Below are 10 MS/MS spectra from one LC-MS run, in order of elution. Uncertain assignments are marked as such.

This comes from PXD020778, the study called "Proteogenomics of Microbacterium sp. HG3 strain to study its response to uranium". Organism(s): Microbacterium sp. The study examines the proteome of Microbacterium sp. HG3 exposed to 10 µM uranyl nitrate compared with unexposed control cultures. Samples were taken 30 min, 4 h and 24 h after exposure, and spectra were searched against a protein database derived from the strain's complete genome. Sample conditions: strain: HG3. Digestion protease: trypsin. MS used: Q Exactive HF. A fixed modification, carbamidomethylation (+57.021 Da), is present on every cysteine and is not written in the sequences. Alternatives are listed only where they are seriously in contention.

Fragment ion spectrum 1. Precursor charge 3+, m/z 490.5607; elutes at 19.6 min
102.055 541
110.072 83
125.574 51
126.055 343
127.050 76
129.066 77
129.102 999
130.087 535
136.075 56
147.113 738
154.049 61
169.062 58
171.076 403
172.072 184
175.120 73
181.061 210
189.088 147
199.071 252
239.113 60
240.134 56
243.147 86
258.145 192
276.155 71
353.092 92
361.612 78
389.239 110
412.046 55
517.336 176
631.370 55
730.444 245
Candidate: no reliable match

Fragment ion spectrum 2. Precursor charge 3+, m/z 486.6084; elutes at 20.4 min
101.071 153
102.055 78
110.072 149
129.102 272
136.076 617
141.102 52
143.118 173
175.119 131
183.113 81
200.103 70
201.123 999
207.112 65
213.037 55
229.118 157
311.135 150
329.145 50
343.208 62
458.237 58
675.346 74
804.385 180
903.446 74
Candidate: AQAQLHAAAPRPAR [45%]; alternatively VAYPKDVVKDAPR [15%]
More than one peptide fits the precursor and some of the fragments.
Assignments, assuming the first:
101.071 153 imm. Q
102.055 78 unknown
110.072 149 imm. H
129.102 272 unknown
136.076 617 unknown
141.102 52 unknown
143.118 173 unknown
175.119 131 y(1)
183.113 81 unknown
200.103 70 b(2)
201.123 999 unknown
207.112 65 unknown
213.037 55 unknown
229.118 157 unknown
311.135 150 unknown
329.145 50 unknown
343.208 62 y(3)
458.237 58 unknown
675.346 74 unknown
804.385 180 unknown
903.446 74 unknown

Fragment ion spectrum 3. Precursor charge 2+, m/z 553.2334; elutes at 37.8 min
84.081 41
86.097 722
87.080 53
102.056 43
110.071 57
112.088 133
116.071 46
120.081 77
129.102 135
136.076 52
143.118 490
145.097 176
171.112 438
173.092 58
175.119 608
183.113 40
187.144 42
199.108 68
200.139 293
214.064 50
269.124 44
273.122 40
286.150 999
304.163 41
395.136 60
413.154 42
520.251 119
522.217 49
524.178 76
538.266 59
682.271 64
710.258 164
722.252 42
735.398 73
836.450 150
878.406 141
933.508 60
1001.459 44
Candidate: no peptide assigned

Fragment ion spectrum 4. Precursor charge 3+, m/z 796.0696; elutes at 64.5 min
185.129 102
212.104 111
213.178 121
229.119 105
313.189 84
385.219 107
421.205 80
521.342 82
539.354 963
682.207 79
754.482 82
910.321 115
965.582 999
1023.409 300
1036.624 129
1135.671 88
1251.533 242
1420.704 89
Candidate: no confident match

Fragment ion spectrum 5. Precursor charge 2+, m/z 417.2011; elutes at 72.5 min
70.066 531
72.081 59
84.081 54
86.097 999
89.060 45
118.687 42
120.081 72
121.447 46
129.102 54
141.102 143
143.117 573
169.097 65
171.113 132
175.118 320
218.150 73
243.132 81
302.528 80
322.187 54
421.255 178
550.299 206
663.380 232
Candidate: not identified

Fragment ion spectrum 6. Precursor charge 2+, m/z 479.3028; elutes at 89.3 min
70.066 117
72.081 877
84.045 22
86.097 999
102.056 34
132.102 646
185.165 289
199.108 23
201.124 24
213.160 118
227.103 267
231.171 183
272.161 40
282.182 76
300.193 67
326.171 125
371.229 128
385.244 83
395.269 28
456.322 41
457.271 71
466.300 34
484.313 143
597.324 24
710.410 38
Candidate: no reliable match

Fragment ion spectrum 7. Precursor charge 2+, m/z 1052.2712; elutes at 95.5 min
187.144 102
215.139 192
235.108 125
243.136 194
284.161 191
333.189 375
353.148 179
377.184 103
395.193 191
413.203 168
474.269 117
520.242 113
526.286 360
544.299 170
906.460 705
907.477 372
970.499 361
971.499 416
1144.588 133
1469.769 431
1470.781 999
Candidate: unknown

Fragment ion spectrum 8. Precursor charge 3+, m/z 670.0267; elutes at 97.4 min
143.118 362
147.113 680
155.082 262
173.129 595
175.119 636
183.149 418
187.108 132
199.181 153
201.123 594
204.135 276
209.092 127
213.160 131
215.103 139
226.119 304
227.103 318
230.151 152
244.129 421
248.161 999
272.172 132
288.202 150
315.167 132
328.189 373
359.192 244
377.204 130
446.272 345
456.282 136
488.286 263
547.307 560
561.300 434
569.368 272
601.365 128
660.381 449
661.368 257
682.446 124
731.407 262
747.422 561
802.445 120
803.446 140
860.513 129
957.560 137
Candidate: no peptide assigned

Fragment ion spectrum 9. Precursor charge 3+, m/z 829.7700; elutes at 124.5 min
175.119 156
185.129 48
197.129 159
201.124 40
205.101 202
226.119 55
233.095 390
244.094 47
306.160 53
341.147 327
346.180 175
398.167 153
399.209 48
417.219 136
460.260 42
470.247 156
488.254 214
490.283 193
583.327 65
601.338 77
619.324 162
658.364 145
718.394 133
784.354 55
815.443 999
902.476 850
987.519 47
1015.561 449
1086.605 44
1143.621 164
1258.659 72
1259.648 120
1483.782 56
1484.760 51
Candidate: unidentified

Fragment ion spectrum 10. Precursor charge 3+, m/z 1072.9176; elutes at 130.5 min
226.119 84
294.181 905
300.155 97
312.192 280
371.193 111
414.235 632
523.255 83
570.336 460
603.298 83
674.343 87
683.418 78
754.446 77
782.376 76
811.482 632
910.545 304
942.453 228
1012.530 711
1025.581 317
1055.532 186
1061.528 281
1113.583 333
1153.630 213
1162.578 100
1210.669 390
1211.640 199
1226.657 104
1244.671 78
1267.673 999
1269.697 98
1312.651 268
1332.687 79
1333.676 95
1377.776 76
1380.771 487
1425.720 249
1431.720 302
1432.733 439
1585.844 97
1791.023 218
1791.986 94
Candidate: unidentified
Part of the spectrum fits: AGGLTDADVAALGEALPLTVLGGGADVGAIRPGAGI (3+), giving y(5) 414.235, y(6) 570.336, y(7) 683.418, y(9) 811.482, y(10) 910.545, b(11) 942.453, b(12) 1055.532, y(13) 1153.630, y(15) 1267.673, b(16) 1425.720, y(20) 1791.023